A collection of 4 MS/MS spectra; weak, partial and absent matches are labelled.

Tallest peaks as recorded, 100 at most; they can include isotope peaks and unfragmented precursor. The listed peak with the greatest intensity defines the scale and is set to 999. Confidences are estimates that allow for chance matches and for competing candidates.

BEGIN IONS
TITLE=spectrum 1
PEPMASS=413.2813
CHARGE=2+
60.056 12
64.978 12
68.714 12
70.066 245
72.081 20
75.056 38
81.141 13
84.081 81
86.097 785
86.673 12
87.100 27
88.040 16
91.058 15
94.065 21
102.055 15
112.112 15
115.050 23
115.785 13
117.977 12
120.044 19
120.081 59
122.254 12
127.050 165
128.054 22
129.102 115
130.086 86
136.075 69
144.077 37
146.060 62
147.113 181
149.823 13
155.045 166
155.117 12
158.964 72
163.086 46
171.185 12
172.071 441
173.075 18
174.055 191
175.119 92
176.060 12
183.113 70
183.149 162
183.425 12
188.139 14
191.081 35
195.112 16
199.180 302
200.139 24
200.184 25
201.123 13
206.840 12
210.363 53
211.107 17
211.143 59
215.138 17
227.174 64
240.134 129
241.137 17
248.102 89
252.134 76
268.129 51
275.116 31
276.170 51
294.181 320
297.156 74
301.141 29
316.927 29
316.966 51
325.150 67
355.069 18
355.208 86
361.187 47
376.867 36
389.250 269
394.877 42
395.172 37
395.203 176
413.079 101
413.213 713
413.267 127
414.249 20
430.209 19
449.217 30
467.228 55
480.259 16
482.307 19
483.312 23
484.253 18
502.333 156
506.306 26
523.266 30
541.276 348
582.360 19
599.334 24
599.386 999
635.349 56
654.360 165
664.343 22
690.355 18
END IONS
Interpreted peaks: -
Hits: unknown

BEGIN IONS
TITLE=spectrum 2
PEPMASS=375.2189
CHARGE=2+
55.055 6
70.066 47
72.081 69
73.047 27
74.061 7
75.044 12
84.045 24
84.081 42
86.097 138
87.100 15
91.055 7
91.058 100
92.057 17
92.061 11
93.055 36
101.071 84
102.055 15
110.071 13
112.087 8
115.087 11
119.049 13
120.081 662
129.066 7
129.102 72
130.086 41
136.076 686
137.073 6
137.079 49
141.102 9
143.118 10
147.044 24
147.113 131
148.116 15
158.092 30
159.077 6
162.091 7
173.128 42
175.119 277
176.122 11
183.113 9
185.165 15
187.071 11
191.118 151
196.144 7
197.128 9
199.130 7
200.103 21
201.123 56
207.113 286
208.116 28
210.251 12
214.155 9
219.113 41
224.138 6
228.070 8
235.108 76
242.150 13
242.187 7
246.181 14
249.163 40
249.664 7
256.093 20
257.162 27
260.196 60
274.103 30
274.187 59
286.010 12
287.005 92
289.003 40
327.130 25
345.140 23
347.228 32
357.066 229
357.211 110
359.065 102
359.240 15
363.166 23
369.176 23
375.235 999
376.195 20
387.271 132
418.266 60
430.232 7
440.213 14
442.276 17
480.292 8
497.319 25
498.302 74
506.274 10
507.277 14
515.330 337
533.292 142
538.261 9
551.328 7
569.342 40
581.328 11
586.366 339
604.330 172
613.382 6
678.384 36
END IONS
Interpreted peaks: -
Hits: unassigned

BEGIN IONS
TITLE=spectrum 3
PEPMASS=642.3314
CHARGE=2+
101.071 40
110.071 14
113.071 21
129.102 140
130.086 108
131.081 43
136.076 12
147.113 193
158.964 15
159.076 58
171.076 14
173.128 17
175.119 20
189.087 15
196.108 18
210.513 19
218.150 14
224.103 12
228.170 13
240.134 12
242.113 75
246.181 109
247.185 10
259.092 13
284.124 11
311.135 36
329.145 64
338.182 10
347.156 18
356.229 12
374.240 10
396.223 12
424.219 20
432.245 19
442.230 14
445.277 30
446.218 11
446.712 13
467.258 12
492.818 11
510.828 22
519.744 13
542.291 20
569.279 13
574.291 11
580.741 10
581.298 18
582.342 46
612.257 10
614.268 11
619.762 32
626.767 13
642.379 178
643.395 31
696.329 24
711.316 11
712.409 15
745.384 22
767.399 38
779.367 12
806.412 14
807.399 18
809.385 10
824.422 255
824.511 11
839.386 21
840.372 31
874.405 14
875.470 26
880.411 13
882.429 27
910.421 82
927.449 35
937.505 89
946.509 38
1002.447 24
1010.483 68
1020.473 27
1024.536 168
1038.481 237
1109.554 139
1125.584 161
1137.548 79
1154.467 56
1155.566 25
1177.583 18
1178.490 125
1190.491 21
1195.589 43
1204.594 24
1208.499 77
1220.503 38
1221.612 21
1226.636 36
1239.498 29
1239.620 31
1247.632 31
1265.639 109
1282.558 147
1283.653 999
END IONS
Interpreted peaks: -
Hits: none found

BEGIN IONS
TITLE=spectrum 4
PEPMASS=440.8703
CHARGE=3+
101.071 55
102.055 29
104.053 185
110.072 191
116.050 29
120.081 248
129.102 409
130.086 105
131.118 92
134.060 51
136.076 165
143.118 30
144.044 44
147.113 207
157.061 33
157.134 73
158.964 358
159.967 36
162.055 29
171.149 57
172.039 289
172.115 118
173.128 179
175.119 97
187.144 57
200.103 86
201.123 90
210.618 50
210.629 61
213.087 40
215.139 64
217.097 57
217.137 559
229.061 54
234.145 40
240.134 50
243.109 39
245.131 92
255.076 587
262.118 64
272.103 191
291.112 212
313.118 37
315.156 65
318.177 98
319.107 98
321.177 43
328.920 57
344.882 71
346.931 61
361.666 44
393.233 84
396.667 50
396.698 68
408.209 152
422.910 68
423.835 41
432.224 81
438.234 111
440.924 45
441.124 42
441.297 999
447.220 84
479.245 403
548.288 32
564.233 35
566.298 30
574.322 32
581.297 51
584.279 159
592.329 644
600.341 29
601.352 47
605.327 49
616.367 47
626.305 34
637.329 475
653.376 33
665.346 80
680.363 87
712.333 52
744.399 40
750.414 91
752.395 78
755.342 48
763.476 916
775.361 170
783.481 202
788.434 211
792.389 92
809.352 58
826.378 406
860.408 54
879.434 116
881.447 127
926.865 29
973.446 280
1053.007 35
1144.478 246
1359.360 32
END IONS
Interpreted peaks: -
Hits: no reliable match

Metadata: This sample is of Nitrososphaera viennensis EN76 origin. Proteins were cut into peptides with trypsin. MS used: Q Exactive HF. These are deconvoluted peaks, so an ion of higher charge, the precursor included, can appear at its 1+ m/z.